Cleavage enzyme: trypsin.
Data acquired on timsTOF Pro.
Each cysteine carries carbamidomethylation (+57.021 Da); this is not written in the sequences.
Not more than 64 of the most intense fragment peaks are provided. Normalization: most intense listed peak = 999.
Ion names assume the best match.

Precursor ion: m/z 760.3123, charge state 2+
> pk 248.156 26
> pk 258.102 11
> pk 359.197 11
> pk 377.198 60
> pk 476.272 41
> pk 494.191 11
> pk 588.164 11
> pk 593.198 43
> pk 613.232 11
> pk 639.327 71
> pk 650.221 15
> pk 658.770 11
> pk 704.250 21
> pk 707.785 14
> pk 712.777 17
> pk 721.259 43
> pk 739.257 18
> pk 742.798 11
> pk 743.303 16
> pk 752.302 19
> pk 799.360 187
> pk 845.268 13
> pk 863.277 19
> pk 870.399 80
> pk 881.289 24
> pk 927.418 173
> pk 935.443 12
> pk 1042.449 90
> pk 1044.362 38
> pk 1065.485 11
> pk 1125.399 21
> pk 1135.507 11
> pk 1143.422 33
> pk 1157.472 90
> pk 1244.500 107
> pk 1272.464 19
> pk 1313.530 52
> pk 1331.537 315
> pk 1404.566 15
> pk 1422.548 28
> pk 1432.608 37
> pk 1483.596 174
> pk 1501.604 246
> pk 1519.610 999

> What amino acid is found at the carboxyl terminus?
K (lysine).

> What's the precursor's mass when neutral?
The calculation (m/z − 1.00728) × 2 returns 1518.610 Da.

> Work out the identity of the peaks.
248.156 (y2) | 377.198 (y3) | 476.272 (y4) | 639.327 (y5) | 799.360 (y6) | 870.399 (y7) | 927.418 (y8) | 1042.449 (y9) | 1157.472 (y10) | 1244.500 (y11) | 1331.537 (y12) | 593.198 (b6) | 650.221 (b7) | 721.259 (b8) | 881.289 (b9) | 1044.362 (b10) | 1143.422 (b11) | 1272.464 (b12) | 359.197 (y3-H2O) | 1313.530 (y12-H2O) | 707.785 (y13-H2O++) | 258.102 (b3-H2O) | 863.277 (b9-H2O) | 1125.399 (b11-H2O) | 1519.610 (parent)

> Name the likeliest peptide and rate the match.
  STSSDDGACYVETK, 99%

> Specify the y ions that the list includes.
y2, y3, y4, y5, y6, y7, y8, y9, y10, y11 and y12.

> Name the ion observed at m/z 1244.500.
The annotation at m/z 1244.500 is y11, which stands for the last 11 residues (SDDGACYVETK), charge 1+.

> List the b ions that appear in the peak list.
b6, b7, b8, b9, b10, b11 and b12.

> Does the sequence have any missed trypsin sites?
Zero.